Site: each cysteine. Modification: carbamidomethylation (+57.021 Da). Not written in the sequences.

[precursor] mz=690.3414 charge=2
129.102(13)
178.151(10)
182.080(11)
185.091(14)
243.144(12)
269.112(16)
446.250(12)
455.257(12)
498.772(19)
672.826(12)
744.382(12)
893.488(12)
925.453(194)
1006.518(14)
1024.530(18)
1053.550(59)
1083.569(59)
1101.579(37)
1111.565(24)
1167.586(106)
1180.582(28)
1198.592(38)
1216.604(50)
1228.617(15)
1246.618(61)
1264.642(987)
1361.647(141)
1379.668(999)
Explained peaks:
- 182.08: y1
- 185.09: a2
- 243.14: int NK
- 269.11: y2
- 893.49: b8
- 925.45: y8
- 1006.52: b9-H2O
- 1024.53: b9
- 1053.55: y9
- 1083.57: a10
- 1111.57: b10
- 1167.59: y10
- 1180.58: b11-H2O
- 1198.59: b11
- 1246.62: y11-H2O
- 1264.64: y11
- 1379.67: p
Matches:
  DPNKPRGKMSSY [99%]
Formula: C58H94N18O19S; Share of listed intensity explained: 89%; Bonds covered: 8 of 11; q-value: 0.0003; Protein match: High mobility group protein B2 (HMGB2, P26583); Observed mass: 1378.668 Da; Order taken from the database: P5-K8

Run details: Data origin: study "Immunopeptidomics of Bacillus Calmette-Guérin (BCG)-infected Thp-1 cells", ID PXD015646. Recorded for this sample: organism: Homo sapiens infected with Mycobacterium bovis BCG; strain: THP-1; material: macrophage-like cells (PMA-differentiated); treatment: infection with BCG-GFP; extract: HLA class I-bound peptides (W6/32 immunoprecipitation); fraction: pooled odd HPLC fractions. Digestion protocol: none (no protease). Analysis was carried out on Orbitrap Fusion Lumos.